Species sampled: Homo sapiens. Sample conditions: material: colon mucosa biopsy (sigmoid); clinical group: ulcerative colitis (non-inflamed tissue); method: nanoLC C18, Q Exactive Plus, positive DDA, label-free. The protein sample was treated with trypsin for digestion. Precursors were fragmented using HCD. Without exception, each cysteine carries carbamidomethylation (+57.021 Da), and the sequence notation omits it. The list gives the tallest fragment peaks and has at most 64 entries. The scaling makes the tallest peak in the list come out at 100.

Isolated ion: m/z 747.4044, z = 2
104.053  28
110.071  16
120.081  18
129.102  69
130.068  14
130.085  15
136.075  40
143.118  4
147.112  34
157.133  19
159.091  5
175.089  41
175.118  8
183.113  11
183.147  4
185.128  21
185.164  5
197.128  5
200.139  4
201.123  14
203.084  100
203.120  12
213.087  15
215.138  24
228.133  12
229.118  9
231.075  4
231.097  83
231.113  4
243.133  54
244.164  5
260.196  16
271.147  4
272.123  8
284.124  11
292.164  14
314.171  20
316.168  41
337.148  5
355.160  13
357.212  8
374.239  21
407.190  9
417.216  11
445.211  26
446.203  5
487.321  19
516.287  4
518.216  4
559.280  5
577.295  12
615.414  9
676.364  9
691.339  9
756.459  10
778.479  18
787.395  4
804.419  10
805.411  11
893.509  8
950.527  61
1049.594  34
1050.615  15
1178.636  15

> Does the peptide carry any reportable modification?
No modifications to list.

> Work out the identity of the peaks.
104.053: M immonium
129.102: y1-18
130.085: y1-17
136.075: Y immonium
147.112: y1
157.133: internal AL-28
175.089: a2
185.128: internal AL
200.139: internal IN-28
201.123: internal EV-28
203.084: b2
215.138: internal LE-28
228.133: internal IN
229.118: internal EV
243.133: internal LE
260.196: y2
272.123: internal VGD
292.164: internal YK
314.171: internal ALE
316.168: b3
357.212: y3-17
374.239: y3
407.190: internal DYK
417.216: a4
445.211: b4
487.321: y4
615.414: y5
778.479: y6
893.509: y7
950.527: y8
1049.594: y9
1178.636: y10

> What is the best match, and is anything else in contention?
MALEVGDYKINLK, near certain

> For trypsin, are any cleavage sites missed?
1 skipped, after K9.

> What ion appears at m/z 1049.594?
The annotation at m/z 1049.594 is y9, which stands for the last 9 residues (VGDYKINLK), charge 1+.

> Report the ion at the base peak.
Ion: b2. m/z: 203.084. Corresponds to the first 2 residues (MA), charge 1+.

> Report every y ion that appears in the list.
y1, y2, y3, y4, y5, y6, y7, y8, y9 and y10.